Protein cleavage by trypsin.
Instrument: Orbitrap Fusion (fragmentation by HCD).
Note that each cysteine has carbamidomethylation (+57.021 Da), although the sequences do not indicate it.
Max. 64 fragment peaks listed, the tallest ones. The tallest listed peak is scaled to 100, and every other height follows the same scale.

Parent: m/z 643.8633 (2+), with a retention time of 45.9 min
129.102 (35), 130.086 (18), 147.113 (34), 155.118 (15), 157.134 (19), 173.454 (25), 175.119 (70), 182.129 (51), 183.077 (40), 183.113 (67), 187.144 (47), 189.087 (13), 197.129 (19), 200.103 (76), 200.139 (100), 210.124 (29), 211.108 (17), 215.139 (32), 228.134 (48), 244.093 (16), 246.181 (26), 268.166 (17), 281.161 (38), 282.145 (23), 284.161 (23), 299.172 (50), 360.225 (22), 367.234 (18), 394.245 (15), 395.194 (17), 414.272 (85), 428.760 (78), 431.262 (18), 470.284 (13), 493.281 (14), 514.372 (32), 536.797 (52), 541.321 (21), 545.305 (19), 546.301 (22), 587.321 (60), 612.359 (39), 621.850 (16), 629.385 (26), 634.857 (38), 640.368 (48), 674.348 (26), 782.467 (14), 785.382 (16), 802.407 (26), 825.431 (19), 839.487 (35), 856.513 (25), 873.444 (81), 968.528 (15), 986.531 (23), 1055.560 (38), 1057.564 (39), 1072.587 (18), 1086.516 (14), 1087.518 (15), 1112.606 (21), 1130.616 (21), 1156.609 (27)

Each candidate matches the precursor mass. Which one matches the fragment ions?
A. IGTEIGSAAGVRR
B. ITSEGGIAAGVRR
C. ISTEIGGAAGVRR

Candidate B.

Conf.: 99%
Peak identities: 428.760 y9^2, 200.103 internal-AAG, 175.119 y1, 587.321 y12^2, 536.797 y11^2, 187.144 a2, 612.359 y6-17, 1055.560 y11-17, 634.857 precursor-18^2, 839.487 y9-17, 215.139 b2, 1156.609 y12-17, 629.385 y6, 856.513 y9, 284.161 b3-18, 541.321 y5-17, 1112.606 b12, 197.129 b2-18, 1072.587 y11, 244.093 internal-EGG, 968.528 y10-17, 782.467 y8-17, 493.281 y10^2, 470.284 y4-17
Probably co-isolated: QVAIAQENANVK (2+, m/z 642.85): 147.113 y1, 228.134 b2, 246.181 y2, 299.172 b3, 360.225 y3, 431.262 y4, 545.305 y5, 674.348 y6, 802.407 y7, 873.444 y8, 986.531 y9, 1057.564 y10